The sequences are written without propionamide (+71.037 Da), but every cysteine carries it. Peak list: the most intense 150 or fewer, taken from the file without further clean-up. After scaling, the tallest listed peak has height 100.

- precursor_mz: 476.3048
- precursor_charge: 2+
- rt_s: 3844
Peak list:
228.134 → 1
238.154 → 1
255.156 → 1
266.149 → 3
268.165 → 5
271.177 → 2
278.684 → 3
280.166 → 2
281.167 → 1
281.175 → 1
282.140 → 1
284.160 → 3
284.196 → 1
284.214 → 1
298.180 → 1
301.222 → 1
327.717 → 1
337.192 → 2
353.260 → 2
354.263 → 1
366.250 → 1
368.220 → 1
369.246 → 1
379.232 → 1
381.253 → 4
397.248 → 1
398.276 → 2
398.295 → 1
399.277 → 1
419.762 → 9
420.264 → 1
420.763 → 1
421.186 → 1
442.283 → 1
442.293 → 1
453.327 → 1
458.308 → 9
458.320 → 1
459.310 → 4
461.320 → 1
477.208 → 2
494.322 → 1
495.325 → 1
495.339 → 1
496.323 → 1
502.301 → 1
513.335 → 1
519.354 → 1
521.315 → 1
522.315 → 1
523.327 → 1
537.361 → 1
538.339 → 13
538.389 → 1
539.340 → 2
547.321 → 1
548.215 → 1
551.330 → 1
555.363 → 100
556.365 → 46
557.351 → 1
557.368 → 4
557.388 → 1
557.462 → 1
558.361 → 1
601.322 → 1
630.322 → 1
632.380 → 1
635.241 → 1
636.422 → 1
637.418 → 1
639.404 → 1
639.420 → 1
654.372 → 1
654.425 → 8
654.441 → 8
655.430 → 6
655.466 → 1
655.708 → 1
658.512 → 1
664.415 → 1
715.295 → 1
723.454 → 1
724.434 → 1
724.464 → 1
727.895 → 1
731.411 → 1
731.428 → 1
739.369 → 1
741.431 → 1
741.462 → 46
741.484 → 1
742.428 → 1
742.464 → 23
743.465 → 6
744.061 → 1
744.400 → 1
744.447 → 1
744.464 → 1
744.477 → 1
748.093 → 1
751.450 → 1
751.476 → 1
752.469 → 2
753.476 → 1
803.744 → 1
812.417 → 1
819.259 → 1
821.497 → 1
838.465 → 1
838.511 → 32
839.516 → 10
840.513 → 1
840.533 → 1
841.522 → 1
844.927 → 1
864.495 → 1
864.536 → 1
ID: LPSVPGLLR
Conf.: high
Mass error: +3.9 ppm; Share of listed intensity explained: 81%; Bond coverage: 7 of 8; Protein match: Amine oxidase [flavin-containing] B (MAOB, P27338); Location: 486-494; Protein's organism: Homo sapiens; Termini: one end was not made by the enzyme; Residues the ladder does not order: L8-R9
Identified fragments:
458.308: y4+
555.363: y5+
654.425: y6+
327.717: y6++
741.462: y7+
838.511: y8+
419.762: y8++
298.180: b3+
397.248: b4+
551.330: b6+
664.415: b7+
271.177: y2-NH3+
538.339: y5-NH3+
723.454: y7-H2O+
724.434: y7-NH3+
821.497: y8-NH3+
280.166: b3-H2O+
379.232: b4-H2O+
369.246: a4+
523.327: a6+
266.149: int PSV-H2O
268.165: int PGL
284.160: int PSV
284.196: int GLL
420.264: y8++ isotope
459.310: y4+ isotope
539.340: y5-NH3+ isotope
556.365: y5+ isotope
557.368: y5+ 2nd isotope
655.430: y6+ isotope
724.464: y7-H2O+ isotope
742.464: y7+ isotope
743.465: y7+ 2nd isotope
839.516: y8+ isotope
840.513: y8+ 2nd isotope
841.522: y8+ 3rd isotope

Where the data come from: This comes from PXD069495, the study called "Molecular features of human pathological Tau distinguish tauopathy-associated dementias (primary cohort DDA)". Source organism: Homo sapiens. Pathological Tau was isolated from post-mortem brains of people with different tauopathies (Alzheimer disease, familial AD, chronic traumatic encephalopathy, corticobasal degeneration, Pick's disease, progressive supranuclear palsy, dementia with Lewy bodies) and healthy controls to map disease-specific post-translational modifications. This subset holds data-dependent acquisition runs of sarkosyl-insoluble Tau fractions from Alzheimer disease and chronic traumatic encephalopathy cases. The sample: material: cerebral cortex; clinical group: Alzheimer disease; extract: sarkosyl-insoluble fraction. Cleavage enzyme: trypsin. The measurements were made on timsTOF Pro.